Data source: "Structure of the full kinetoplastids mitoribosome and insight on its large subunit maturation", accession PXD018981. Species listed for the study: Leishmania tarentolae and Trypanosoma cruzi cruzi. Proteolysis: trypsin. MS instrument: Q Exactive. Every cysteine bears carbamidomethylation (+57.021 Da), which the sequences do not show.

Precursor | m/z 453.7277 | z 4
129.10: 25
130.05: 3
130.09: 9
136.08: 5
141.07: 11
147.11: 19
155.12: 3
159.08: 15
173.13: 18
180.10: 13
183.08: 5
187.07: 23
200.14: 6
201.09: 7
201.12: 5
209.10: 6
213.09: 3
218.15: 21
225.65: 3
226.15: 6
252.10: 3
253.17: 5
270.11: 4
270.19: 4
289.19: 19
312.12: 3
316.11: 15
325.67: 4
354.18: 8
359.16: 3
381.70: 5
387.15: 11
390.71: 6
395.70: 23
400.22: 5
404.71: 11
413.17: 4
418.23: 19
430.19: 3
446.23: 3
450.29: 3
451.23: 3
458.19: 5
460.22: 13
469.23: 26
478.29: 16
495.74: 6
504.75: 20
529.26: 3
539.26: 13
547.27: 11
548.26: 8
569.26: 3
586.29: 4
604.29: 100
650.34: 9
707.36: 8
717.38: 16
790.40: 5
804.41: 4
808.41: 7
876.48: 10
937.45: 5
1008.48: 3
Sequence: LRAHGDGTEASLGEEAAK
Confidence in the match: secure
Competing matches: none found
Mods: none; Chemical formula: C74H122N24O29; Calculated monoisotopic mass: 1810.8810 Da; Precursor error: +0.4 ppm; Share of listed intensity explained: 84%; Backbone bonds with an ion: 14 of 17; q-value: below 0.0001; Organism: Leishmania tarentolae; Measured neutral mass: 1810.882 Da; Residues the ladder does not order: L1-R2, A3-H4, G5-D6
Labelled peaks:
129.10: 25 <y1-H2O>
130.05: 3 <?>
130.09: 9 <y1-NH3>
136.08: 5 <?>
141.07: 11 <internal GT-H2O>
147.11: 19 <y1>
155.12: 3 <?>
159.08: 15 <internal GT>
173.13: 18 <?>
180.10: 13 <?>
183.08: 5 <internal EA-H2O>
187.07: 23 <internal GE>
200.14: 6 <y2-H2O>
201.09: 7 <internal EA>
201.12: 5 <y2-NH3>
209.10: 6 <internal AH>
213.09: 3 <?>
218.15: 21 <y2>
225.65: 3 <?>
226.15: 6 <?>
252.10: 3 <?>
253.17: 5 <b2-NH3>
270.11: 4 <?>
270.19: 4 <b2>
289.19: 19 <y3>
312.12: 3 <?>
316.11: 15 <internal GEE>
325.67: 4 <b6^2>
354.18: 8 <b7^2>
359.16: 3 <internal GTEA>
381.70: 5 <?>
387.15: 11 <internal GEEA>
390.71: 6 <?>
395.70: 23 <b8-H2O^2>
400.22: 5 <y4-H2O>
404.71: 11 <b8^2>
413.17: 4 <?>
418.23: 19 <y4>
430.19: 3 <?>
446.23: 3 <?>
450.29: 3 <a4>
451.23: 3 <?>
458.19: 5 <?>
460.22: 13 <b9-H2O^2>
469.23: 26 <b9^2>
478.29: 16 <b4>
495.74: 6 <b10-H2O^2>
504.75: 20 <b10^2>
529.26: 3 <y5-H2O>
539.26: 13 <b11-H2O^2>
547.27: 11 <y5>
548.26: 8 <b11^2>
569.26: 3 <?>
586.29: 4 <y6-H2O>
604.29: 100 <y6>
650.34: 9 <b6>
707.36: 8 <b7>
717.38: 16 <y7>
790.40: 5 <b8-H2O>
804.41: 4 <y8>
808.41: 7 <b8>
876.48: 10 <?>
937.45: 5 <b9>
1008.48: 3 <b10>